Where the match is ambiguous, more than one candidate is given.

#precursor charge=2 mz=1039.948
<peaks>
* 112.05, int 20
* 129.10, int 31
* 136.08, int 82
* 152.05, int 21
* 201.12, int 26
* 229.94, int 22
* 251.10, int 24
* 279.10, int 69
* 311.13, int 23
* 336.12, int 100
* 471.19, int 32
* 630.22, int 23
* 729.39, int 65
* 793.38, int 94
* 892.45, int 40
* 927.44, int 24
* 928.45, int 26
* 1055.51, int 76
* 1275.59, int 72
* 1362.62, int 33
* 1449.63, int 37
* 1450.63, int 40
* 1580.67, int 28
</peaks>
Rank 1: DYGYMSSGYYVSLM[Oxidation]AEAR
Confidence: 0.90
Modifications: oxidation on M14 | Explained intensity: 73% | Cleavages seen: 8 of 17 | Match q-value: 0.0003 | From protein: Ribosomal protein S6 modification protein-related protein (VC_2333, Q9KPN3) | Protein positions: 49-66 | Species: Vibrio cholerae | Neutral mass: 2077.881 Da | Residues the ladder does not order: D1-Y2, Y4-M5, G8-Y9, S12-R18
Fragment assignments: 793.38 y7, 892.45 y8, 1055.51 y9, 1275.59 y11, 1362.62 y12, 279.10 b2, 336.12 b3, 630.22 b5, 729.39 y7-CH4SO, 251.10 a2, 201.12 int. SL, 471.19 int. SGYY, 136.08 immonium Y

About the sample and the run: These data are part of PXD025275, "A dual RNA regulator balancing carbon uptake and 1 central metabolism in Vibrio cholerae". The biological source of the sample is Vibrio cholerae O1 biovar El Tor str. N16961. Recorded for this sample: material: cell lysate immunoprecipitate; genotype: wild type with empty vector control; treatment: anti-FLAG pull-down; medium: LB; time: mid-log phase. enzyme=trypsin. Instrument = Q Exactive Plus; fragmentation = HCD.